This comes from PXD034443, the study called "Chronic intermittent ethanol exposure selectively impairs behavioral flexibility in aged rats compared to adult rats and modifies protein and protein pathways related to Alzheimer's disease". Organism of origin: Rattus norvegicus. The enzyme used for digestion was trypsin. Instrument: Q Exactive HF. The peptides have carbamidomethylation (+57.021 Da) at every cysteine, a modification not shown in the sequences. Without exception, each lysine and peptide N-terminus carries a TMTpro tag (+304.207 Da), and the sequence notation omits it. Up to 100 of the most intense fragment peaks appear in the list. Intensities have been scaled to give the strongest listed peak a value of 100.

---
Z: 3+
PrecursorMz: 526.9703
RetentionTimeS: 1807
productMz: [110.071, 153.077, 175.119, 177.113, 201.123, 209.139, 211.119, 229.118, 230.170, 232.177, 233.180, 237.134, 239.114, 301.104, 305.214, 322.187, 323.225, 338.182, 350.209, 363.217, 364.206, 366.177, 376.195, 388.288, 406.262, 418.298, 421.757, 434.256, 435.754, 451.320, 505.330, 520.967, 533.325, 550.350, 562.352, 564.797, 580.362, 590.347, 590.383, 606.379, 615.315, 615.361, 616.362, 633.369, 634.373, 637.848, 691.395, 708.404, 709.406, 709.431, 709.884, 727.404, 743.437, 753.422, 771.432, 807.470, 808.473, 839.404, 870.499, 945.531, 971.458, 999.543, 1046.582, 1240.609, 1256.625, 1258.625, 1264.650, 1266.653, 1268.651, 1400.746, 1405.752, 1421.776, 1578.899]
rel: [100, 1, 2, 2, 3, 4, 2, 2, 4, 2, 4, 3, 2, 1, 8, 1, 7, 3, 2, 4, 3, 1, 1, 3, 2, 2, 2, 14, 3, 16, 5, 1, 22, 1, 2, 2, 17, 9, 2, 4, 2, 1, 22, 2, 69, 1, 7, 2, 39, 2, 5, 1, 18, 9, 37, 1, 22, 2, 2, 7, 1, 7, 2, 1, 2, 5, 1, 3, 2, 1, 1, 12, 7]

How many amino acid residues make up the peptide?
8 residues in total.

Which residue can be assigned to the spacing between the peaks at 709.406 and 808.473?
It works out to 99.067, which fits valine (V) (residue mass 99.068).

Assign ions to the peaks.
- y1, 451.320
- y2, 580.362
- y3, 709.406
- y4, 808.473
- y5, 945.531
- y6, 1046.582
- b1, 434.256
- b2, 533.325
- b3, 634.373
- b4, 771.432
- b5, 870.499
- b5++, 435.754
- b6, 999.543
- b7++, 564.797
- y2-H2O, 562.352
- y3-H2O, 691.395
- b3-H2O, 616.362
- b4-H2O, 753.422
- a1, 406.262
- a2, 505.330
- a3, 606.379
- a4, 743.437
- parent-H2O+++, 520.967
- parent, 1578.899
- internal-VT, 201.123
- internal-HV-CO, 209.139
- internal-TH-CO, 211.119
- internal-VE, 229.118
- internal-HV, 237.134
- internal-TH, 239.114
- internal-VTH, 338.182
- internal-HVE, 366.177
- immonium H, 110.071
- cleaved tag, 305.214

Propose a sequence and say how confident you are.
EVTHVEEK
Confidence: 99%

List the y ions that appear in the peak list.
y1, y2, y3, y4, y5 and y6.

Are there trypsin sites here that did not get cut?
None were missed.

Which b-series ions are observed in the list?
b1, b2, b3, b4, b5, b6 and b7.

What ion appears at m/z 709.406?
m/z 709.406 is assigned as y3, that is, the last 3 residues (EEK), charge 1+.